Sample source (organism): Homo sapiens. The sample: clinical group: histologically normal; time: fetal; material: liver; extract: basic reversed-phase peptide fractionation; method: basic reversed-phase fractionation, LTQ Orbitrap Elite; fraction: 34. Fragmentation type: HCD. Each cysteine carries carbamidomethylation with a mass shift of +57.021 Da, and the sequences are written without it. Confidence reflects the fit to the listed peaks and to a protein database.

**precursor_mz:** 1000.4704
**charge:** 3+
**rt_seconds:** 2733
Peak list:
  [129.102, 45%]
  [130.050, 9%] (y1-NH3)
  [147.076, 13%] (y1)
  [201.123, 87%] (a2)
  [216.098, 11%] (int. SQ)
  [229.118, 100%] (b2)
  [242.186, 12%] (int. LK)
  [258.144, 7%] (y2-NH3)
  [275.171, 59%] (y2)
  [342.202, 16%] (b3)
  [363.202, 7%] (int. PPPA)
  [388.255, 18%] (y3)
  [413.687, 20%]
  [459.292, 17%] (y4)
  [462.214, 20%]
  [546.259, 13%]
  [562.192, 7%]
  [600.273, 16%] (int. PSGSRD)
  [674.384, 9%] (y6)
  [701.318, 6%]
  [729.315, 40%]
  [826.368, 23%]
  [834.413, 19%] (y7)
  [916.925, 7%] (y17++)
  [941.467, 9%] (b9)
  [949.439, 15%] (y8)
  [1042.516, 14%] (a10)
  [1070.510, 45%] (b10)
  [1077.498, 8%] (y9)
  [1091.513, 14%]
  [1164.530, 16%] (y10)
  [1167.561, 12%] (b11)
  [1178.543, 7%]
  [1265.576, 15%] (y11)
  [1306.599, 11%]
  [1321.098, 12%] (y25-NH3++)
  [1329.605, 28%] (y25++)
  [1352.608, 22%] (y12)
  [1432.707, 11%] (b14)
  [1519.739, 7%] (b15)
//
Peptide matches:
- DLLPSGSRDEPPPASQSTSQDCSQALKQ (confidence 0.99)
Modified residues: only the fixed ones
Theoretical neutral mass: 2998.3938 Da
Intensity explained: 75%
Backbone bonds with an ion: 18 of 27
Protein match: Transport and Golgi organization protein 1 homolog (MIA3, Q5JRA6)
Position in protein: 1878-1905
Organism: Homo sapiens
Measured neutral mass: 2998.389 Da